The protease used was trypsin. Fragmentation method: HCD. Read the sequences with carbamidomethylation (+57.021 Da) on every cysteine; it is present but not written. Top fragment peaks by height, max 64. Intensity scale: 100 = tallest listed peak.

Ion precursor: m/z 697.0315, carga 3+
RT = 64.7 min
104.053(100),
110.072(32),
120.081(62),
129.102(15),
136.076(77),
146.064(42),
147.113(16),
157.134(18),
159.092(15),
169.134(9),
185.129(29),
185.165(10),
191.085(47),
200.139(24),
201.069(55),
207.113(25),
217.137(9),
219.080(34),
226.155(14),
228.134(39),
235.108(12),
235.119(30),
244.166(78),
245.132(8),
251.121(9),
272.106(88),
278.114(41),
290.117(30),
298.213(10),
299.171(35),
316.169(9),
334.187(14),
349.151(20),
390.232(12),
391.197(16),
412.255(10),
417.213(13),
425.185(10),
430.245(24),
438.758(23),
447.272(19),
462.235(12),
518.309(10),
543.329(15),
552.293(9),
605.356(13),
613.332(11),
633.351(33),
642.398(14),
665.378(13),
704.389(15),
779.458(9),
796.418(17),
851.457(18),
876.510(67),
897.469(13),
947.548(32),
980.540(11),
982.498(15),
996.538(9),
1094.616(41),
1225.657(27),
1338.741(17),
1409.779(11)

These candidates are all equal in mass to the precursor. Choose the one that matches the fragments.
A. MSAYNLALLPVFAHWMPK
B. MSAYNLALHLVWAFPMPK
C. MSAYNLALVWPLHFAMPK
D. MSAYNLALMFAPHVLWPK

Answer: D, MSAYNLALMFAPHVLWPK.

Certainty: 0.99
Ion assignments: 147.113: y1; 244.166: y2; 430.245: y3; 543.329: y4; 642.398: y5; 779.458: y6; 390.232: y6^2+; 876.510: y7; 438.758: y7^2+; 947.548: y8; 1094.616: y9; 1225.657: y10; 613.332: y10^2+; 1338.741: y11; 1409.779: y12; 219.080: b2; 290.117: b3; 129.102: y1-H2O; 226.155: y2-H2O; 207.113: y3-NH3^2+; 201.069: b2-H2O; 272.106: b3-H2O; 191.085: a2; 157.134: int LA-CO; 185.129: int LA; 200.139: int NL-CO; 217.137: int LM-CO; 228.134: int NL; 235.108: int AY; 235.119: int PH; 245.132: int LM; 278.114: int YN; 298.213: int LAL; 299.171: int NLA; 316.169: int ALM; 334.187: int PHV; 349.151: int AYN; 391.197: int YNL; 412.255: int NLAL; 447.272: int PHVL; 462.235: int AYNL; 633.351: int PHVLW; 104.053: imm(M); 110.072: imm(H); 120.081: imm(F); 136.076: imm(Y); 159.092: imm(W)